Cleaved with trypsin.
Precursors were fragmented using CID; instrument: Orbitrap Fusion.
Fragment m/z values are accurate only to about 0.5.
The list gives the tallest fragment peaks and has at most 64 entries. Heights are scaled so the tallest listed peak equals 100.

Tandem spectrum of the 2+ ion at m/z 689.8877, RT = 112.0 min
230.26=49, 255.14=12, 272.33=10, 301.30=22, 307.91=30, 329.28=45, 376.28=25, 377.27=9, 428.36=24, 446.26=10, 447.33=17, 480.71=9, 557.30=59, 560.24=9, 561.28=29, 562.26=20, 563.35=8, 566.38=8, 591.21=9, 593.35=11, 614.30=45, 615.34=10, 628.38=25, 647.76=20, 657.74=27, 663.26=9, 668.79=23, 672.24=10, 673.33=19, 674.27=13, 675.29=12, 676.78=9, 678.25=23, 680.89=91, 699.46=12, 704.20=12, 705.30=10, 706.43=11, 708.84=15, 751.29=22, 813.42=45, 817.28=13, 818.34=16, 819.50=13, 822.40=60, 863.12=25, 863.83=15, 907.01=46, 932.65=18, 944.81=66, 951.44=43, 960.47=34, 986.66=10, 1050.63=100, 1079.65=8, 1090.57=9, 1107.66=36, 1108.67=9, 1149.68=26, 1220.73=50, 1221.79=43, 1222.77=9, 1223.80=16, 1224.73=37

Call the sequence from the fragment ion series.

The neutral mass calculated from the precursor m/z 689.8877 and charge 2+ is 1377.761 Da.

y ladder (C-terminus first), start = water + proton (19.018):
y? 566.38: +547.36 = an unresolved gap
y? 751.29: +184.91 = tentatively A + N, or G + Q, order unknown
y? 822.40: +71.11 = A
y? 951.44: +129.04 = E
y? 1050.63: +99.19 = V
From the final y ion to the whole peptide (MH+): 328.14 = V with the terminal +229.16

From a start of one proton (1.007), the b ions read from the N-terminal end:
b1 329.28: +328.27 = V with the terminal +229.16
b2 428.36: +99.08 = V
b3 557.30: +128.94 = E
b4 628.38: +71.08 = A
b5 699.46: +71.08 = A
b6 813.42: +113.96 = N
b7 960.47: +147.05 = F
b8 1107.66: +147.19 = F
Gap between the last b ion and the whole peptide (MH+, less water): 253.10 = tentatively P + R, order unknown

These singly charged ions give only part of the sequence: (tmt)-VVEAANFF[gap 253.10].

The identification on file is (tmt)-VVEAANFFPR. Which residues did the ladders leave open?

253.10 = PR (calculated 253.154)
Its calculated mass is 1377.761 Da, and the precursor gives 1377.761.

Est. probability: 0.99
Assignments:
y2-NH3: 255.14
a1: 301.30
b1: 329.28
y6++: 376.28
b2: 428.36
b3: 557.30
y4: 566.38
b4: 628.38
precursor-H2O++: 680.89
b5: 699.46
y6: 751.29
b6: 813.42
y7: 822.40
y8: 951.44
b7: 960.47
y9: 1050.63
a8: 1079.65
b8-NH3: 1090.57
b8: 1107.66
b8 13C: 1108.67